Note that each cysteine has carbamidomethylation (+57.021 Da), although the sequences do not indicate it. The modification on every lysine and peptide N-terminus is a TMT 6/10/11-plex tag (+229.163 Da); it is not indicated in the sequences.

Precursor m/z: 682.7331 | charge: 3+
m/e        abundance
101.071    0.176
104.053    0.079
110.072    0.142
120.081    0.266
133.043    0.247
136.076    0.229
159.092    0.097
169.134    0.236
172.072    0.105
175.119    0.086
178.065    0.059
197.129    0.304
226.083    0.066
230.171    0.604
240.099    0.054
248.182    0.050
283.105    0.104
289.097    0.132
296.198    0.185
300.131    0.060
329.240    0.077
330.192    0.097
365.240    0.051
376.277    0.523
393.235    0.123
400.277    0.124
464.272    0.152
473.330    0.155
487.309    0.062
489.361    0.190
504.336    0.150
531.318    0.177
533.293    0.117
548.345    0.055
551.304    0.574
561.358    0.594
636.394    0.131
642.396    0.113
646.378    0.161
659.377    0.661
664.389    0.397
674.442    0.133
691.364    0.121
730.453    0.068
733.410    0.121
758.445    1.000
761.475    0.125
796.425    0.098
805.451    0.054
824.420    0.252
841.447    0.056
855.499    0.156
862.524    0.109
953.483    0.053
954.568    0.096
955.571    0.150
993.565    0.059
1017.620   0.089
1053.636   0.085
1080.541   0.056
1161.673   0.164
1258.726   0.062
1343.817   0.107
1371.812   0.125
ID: VAMQVPVVMTSLGQK [confident, 99%]
Mods: only the fixed ones; Chemical formula: C85[13C]8H162N20[15N]2O24S2; Calculated mass: 2045.1783 Da; Precursor mass error: -0.4 ppm; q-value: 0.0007; Source protein: ETS-related transcription factor Elf-2 (ELF2, Q15723); Position in protein: 390-404; Protein's organism: Homo sapiens; Precursor neutral mass: 2045.177 Da; Order not shown by the fragments: none
Ions assigned:
101.071 → immonium Q
104.053 → immonium M
230.171 → cleaved tag
296.198 → internal VPV
329.240 → b1+
376.277 → y1+
400.277 → b2+
487.309 → y2-NH3+
504.336 → y2+
531.318 → b3+
561.358 → y3+
659.377 → b4+
674.442 → y4+
730.453 → a5+
758.445 → b5+
761.475 → y5+
855.499 → b6+
862.524 → y6+
954.568 → b7+
993.565 → y7+
1053.636 → b8+

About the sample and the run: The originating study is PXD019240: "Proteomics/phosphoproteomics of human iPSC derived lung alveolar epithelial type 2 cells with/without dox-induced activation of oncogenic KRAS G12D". The sample under study is from Homo sapiens. Sample conditions: strain: iPSC line with NKX2-1 GFP and SFTPC tdTomato reporters; material: iPSC-derived alveolar epithelial type 2 cells; genotype: doxycycline-inducible KRAS G12D in AAVS1; extract: whole proteome; tmt mix: doxycycline vs vehicle. Proteolysis: trypsin. MS instrument: Q Exactive HF-X. The software merged each recognised isotope cluster into one peak at charge 1.